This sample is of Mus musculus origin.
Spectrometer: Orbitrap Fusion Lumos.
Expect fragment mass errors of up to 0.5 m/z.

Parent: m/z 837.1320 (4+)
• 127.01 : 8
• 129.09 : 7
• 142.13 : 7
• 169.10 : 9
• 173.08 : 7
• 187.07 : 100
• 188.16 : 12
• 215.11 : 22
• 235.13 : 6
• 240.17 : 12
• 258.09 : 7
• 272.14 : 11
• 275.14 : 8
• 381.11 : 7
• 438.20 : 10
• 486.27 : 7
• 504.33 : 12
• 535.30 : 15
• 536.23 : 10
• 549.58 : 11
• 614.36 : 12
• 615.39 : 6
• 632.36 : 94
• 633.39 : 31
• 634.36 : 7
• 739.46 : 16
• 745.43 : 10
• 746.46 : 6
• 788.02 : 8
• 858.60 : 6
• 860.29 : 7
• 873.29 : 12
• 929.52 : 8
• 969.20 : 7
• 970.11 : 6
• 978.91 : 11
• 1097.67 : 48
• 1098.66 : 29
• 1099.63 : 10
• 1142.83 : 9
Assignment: unknown
Measured neutral mass: 3344.499 Da